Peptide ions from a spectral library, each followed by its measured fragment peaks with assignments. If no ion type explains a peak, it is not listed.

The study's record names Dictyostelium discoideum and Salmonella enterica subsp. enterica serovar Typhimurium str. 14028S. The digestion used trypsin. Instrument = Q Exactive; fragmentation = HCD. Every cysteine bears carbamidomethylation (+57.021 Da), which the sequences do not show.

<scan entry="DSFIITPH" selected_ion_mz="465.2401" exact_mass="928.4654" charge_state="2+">
<peaks>
  <peak mz="110.07" intensity="12" assignment="H immonium"/>
  <peak mz="120.08" intensity="100" assignment="F immonium"/>
  <peak mz="156.08" intensity="39" assignment="y1"/>
  <peak mz="175.07" intensity="12" assignment="a2"/>
  <peak mz="185.05" intensity="2" assignment="b2-H2O"/>
  <peak mz="187.14" intensity="1" assignment="internal-IT-CO"/>
  <peak mz="197.13" intensity="6" assignment="internal-IT-H2O"/>
  <peak mz="199.18" intensity="6" assignment="internal-II-CO"/>
  <peak mz="203.07" intensity="7" assignment="b2"/>
  <peak mz="215.14" intensity="19" assignment="internal-IT"/>
  <peak mz="227.17" intensity="1" assignment="internal-II"/>
  <peak mz="233.16" intensity="18" assignment="internal-FI-CO"/>
  <peak mz="235.12" intensity="26" assignment="y2-H2O"/>
  <peak mz="253.13" intensity="72" assignment="y2"/>
  <peak mz="261.16" intensity="5" assignment="internal-FI"/>
  <peak mz="332.12" intensity="21" assignment="b3-H2O"/>
  <peak mz="336.16" intensity="3" assignment="y3-H2O"/>
  <peak mz="350.13" intensity="7" assignment="b3"/>
  <peak mz="354.18" intensity="10" assignment="y3"/>
  <peak mz="449.25" intensity="6" assignment="y4-H2O"/>
  <peak mz="467.26" intensity="13" assignment="y4"/>
  <peak mz="580.35" intensity="7" assignment="y5"/>
</peaks>
</scan>
Match probability: 99%

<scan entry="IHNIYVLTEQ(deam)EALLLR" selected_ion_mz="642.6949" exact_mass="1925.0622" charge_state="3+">
<peaks>
  <peak mz="102.05" intensity="37" assignment="E immonium"/>
  <peak mz="110.07" intensity="31" assignment="H immonium"/>
  <peak mz="136.08" intensity="50" assignment="Y immonium"/>
  <peak mz="175.12" intensity="72" assignment="y1"/>
  <peak mz="185.13" intensity="9" assignment="internal-AL"/>
  <peak mz="187.14" intensity="18" assignment="internal-LT-CO"/>
  <peak mz="197.13" intensity="26" assignment="internal-LT-H2O"/>
  <peak mz="200.14" intensity="49" assignment="internal-NI-CO"/>
  <peak mz="203.10" intensity="22" assignment="internal-TE-CO"/>
  <peak mz="213.09" intensity="8" assignment="internal-TE-H2O"/>
  <peak mz="215.14" intensity="21" assignment="internal-LT"/>
  <peak mz="228.13" intensity="21" assignment="internal-NI"/>
  <peak mz="231.10" intensity="21" assignment="internal-TE"/>
  <peak mz="241.08" intensity="24" assignment="internal-EQ(deam)-H2O"/>
  <peak mz="251.15" intensity="43" assignment="b2"/>
  <peak mz="252.11" intensity="16" assignment="internal-HN"/>
  <peak mz="259.09" intensity="24" assignment="internal-EQ(deam)"/>
  <peak mz="271.18" intensity="17" assignment="y2-NH3"/>
  <peak mz="288.20" intensity="41" assignment="y2"/>
  <peak mz="365.19" intensity="47" assignment="b3"/>
  <peak mz="401.29" intensity="63" assignment="y3"/>
  <peak mz="468.77" intensity="9" assignment="b8-H2O++"/>
  <peak mz="478.27" intensity="44" assignment="b4"/>
  <peak mz="514.37" intensity="52" assignment="y4"/>
  <peak mz="585.41" intensity="72" assignment="y5"/>
  <peak mz="714.45" intensity="76" assignment="y6"/>
  <peak mz="740.41" intensity="100" assignment="b6"/>
  <peak mz="825.47" intensity="20" assignment="y7-H2O"/>
  <peak mz="843.49" intensity="73" assignment="y7"/>
  <peak mz="853.48" intensity="19" assignment="b7"/>
  <peak mz="954.51" intensity="25" assignment="y8-H2O"/>
  <peak mz="972.54" intensity="37" assignment="y8"/>
  <peak mz="1073.58" intensity="56" assignment="y9"/>
</peaks>
</scan>
Match probability: 99%

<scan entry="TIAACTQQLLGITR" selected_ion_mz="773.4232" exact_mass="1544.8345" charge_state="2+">
<peaks>
  <peak mz="101.07" intensity="14" assignment="Q immonium"/>
  <peak mz="133.04" intensity="13" assignment="C(cam) immonium"/>
  <peak mz="143.08" intensity="4" assignment="internal-AA"/>
  <peak mz="175.12" intensity="18" assignment="y1"/>
  <peak mz="187.14" intensity="100" assignment="a2"/>
  <peak mz="215.14" intensity="64" assignment="b2"/>
  <peak mz="268.16" intensity="11" assignment="b3-H2O"/>
  <peak mz="276.17" intensity="20" assignment="y2"/>
  <peak mz="286.17" intensity="43" assignment="b3"/>
  <peak mz="303.11" intensity="5" assignment="internal-AAC"/>
  <peak mz="339.20" intensity="4" assignment="b4-H2O"/>
  <peak mz="357.21" intensity="5" assignment="b4"/>
  <peak mz="446.27" intensity="46" assignment="y4"/>
  <peak mz="559.35" intensity="25" assignment="y5"/>
  <peak mz="672.44" intensity="18" assignment="y6"/>
  <peak mz="800.50" intensity="25" assignment="y7"/>
  <peak mz="874.41" intensity="3" assignment="b8"/>
  <peak mz="928.55" intensity="23" assignment="y8"/>
  <peak mz="1029.60" intensity="39" assignment="y9"/>
  <peak mz="1189.63" intensity="37" assignment="y10"/>
  <peak mz="1260.67" intensity="30" assignment="y11"/>
  <peak mz="1331.70" intensity="50" assignment="y12"/>
</peaks>
</scan>
Match probability: 99%

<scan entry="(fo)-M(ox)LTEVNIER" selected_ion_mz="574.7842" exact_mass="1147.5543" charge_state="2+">
<peaks>
  <peak mz="102.06" intensity="8" assignment="E immonium"/>
  <peak mz="175.12" intensity="48" assignment="y1"/>
  <peak mz="176.04" intensity="40" assignment="b1"/>
  <peak mz="197.13" intensity="11" assignment="internal-LT-H2O"/>
  <peak mz="201.12" intensity="11" assignment="internal-EV-CO"/>
  <peak mz="213.09" intensity="9" assignment="internal-TE-H2O"/>
  <peak mz="215.14" intensity="4" assignment="internal-LT"/>
  <peak mz="229.12" intensity="12" assignment="internal-EV"/>
  <peak mz="231.10" intensity="12" assignment="internal-TE"/>
  <peak mz="261.13" intensity="31" assignment="a2"/>
  <peak mz="271.11" intensity="11" assignment="b2-H2O"/>
  <peak mz="289.12" intensity="19" assignment="b2"/>
  <peak mz="304.16" intensity="15" assignment="y2"/>
  <peak mz="326.17" intensity="10" assignment="b3-CH4SO"/>
  <peak mz="372.16" intensity="32" assignment="b3-H2O"/>
  <peak mz="390.17" intensity="19" assignment="b3"/>
  <peak mz="417.25" intensity="12" assignment="y3"/>
  <peak mz="501.20" intensity="17" assignment="b4-H2O"/>
  <peak mz="514.26" intensity="8" assignment="y4-NH3"/>
  <peak mz="531.29" intensity="59" assignment="y4"/>
  <peak mz="542.78" intensity="8" assignment="prec-CH4SO++"/>
  <peak mz="565.78" intensity="10" assignment="prec-H2O++"/>
  <peak mz="630.35" intensity="80" assignment="y5"/>
  <peak mz="741.39" intensity="13" assignment="y6-H2O"/>
  <peak mz="759.40" intensity="81" assignment="y6"/>
  <peak mz="860.44" intensity="100" assignment="y7"/>
</peaks>
</scan>
Match probability: 90%